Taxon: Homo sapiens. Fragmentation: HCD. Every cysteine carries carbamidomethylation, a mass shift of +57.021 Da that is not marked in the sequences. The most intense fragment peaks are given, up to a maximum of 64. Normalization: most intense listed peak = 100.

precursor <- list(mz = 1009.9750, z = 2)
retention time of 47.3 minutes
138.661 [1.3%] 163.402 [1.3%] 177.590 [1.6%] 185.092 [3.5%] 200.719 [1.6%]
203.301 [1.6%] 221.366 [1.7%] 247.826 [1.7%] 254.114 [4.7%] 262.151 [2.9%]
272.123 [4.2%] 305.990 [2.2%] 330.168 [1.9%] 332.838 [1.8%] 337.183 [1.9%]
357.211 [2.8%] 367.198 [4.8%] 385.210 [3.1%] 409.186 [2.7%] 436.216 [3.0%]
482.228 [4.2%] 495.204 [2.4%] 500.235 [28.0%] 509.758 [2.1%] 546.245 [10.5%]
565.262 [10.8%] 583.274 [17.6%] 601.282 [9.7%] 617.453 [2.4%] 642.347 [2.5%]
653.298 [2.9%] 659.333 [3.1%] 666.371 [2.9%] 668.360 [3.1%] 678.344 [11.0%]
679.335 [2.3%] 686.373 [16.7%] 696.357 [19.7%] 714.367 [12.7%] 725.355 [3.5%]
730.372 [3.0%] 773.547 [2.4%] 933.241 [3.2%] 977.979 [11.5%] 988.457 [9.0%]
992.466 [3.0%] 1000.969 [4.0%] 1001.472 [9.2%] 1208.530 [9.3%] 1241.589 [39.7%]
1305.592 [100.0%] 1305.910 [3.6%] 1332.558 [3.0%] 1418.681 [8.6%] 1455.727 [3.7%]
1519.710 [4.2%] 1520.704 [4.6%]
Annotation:
- 262.151: y_2
- 409.186: y_3
- 546.245: y_4
- 659.333: y_5
- 730.372: y_6
- 988.457: y_8
- 1208.530: y_10
- 1305.592: y_11
- 653.298: y_11^2+
- 1418.681: y_12
- 1519.710: y_13
- 185.092: b_2
- 272.123: b_3
- 385.210: b_4
- 500.235: b_5
- 601.282: b_6
- 714.367: b_7
- 666.371: y_6-64
- 1241.589: y_11-64
- 1455.727: y_13-64
- 254.114: b_3-18
- 367.198: b_4-18
- 482.228: b_5-18
- 583.274: b_6-18
- 696.357: b_7-18
- 357.211: a_4
- 686.373: a_7
- 977.979: precursor-64^2+
- 1000.969: precursor-18^2+
- 1001.472: precursor-17^2+
- 330.168: int(LDT)
- 1520.704: y_13 13C
Sequence: PSSLDTLPGYEEALHM[Oxidation]SR, probability 0.99
Modified residues: oxidation on M16; Molecular formula: C86H135N23O31S; Calculated monoisotopic mass: 2017.9415 Da; Error: -3.0 ppm; Explained intensity: 83%; Bonds covered: 13 of 17; Protein match: Transmembrane protein 52B (TMEM52B, Q4KMG9); Location: 129-146; Taxon: Homo sapiens